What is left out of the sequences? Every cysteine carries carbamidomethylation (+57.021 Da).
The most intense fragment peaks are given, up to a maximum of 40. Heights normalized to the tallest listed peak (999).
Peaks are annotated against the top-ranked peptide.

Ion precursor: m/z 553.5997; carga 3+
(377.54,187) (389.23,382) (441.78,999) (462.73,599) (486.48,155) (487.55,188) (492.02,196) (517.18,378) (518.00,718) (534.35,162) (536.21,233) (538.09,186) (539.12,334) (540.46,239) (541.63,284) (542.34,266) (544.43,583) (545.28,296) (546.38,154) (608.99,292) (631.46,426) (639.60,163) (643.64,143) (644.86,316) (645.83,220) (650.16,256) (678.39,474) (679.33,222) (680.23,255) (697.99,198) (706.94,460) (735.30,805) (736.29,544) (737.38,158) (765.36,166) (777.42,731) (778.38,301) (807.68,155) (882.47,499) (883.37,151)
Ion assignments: 441.78 y7 2+ | 735.30 y6 | 777.42 b7 | 462.73 b8 2+ | 882.47 y7 | 678.39 b6 or y5 | 706.94 y12 2+ | 389.23 b7 2+ | 778.38 b7 iso1 | 697.99 y12-H2O 2+ | 883.37 y7 iso1
Peptide: VFAFVNVFGDWDDK (fairly confident)
Mods: none
Chemical formula: C80H107N17O22
Explained intensity: 42%
Backbone bonds with an ion: 3 of 13
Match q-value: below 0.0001
Order taken from the database: V1-F2, A3-V7, G9-K14

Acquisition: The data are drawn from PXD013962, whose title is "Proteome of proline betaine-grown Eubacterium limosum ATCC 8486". organism=Eubacterium limosum. Sample details: strain: ATCC 8486; material: cells; medium: defined medium with 50 mM proline betaine; treatment: growth substrate proline betaine. Proteins were cut into peptides with trypsin. Data acquired on Orbitrap Fusion. MS2 resolution: low (0.5 m/z tolerance).